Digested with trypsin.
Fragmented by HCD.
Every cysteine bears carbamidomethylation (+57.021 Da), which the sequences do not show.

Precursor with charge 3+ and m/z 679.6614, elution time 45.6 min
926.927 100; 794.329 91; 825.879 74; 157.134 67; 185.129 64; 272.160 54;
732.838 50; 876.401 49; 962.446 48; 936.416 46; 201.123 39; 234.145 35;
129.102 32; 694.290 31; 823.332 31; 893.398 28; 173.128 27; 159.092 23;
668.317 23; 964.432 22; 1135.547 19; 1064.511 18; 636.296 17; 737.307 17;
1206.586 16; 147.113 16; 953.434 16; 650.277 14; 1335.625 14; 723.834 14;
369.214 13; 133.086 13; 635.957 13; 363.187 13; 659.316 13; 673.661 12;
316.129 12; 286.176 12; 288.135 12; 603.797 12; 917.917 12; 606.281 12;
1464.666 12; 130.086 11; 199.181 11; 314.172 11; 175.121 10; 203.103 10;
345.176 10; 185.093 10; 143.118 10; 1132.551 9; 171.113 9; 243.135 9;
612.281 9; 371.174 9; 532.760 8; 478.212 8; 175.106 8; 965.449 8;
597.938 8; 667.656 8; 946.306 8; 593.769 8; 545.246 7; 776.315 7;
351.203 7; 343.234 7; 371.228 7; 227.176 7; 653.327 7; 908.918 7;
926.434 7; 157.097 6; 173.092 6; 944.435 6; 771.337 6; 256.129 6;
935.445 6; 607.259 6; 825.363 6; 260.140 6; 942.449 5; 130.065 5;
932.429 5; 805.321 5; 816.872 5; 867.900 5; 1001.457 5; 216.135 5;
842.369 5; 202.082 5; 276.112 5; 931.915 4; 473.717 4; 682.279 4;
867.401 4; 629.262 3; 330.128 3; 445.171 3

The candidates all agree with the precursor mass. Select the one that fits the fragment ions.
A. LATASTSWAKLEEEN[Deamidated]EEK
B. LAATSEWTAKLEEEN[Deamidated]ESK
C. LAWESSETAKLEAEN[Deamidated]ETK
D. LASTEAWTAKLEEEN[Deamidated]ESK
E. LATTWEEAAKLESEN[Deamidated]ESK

E, peptide LATTWEEAAKLESEN[Deamidated]ESK. Looking at matched b and y ions, we get 7 for A, 10 for B, 4 for C, 11 for D and 23 for E.

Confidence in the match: confident
Assignments: y16²⁺ = 926.927; y14²⁺ = 825.879; a2 = 157.134; b2 = 185.129; y13²⁺ = 732.838; y15²⁺ = 876.401; y17²⁺ = 962.446; y8 = 936.416; y2 = 234.145; y1-H2O = 129.102; y6 = 694.290; y7 = 823.332; immonium W = 159.092; y12²⁺ = 668.317; y10 = 1135.547; y9 = 1064.511; y11 = 1206.586; y1 = 147.113; y17-H2O²⁺ = 953.434; y12 = 1335.625; y13-H2O²⁺ = 723.834; b4-H2O = 369.214; y3 = 363.187; y12-H2O²⁺ = 659.316; precursor-H2O³⁺ = 673.661; int(WE) = 316.129; b3 = 286.176; int(TW) = 288.135; y11²⁺ = 603.797; y16-H2O²⁺ = 917.917; y13 = 1464.666; y1-NH3 = 130.086; int(TT) = 203.103; y3-H2O = 345.176; int(TT-H2O) = 185.093; int(LE) = 243.135; y9²⁺ = 532.760; y4 = 478.212; int(TT-CO) = 175.106; int(KLE) = 371.228; y3-H2O²⁺ = 173.092; y5 = 607.259; int(TW-CO) = 260.140; y7-H2O = 805.321; y14-H2O²⁺ = 816.872; y15-H2O²⁺ isotope = 867.900; y2-H2O = 216.135; y15-H2O²⁺ = 867.401; int(EEA) = 330.128; int(WEE) = 445.171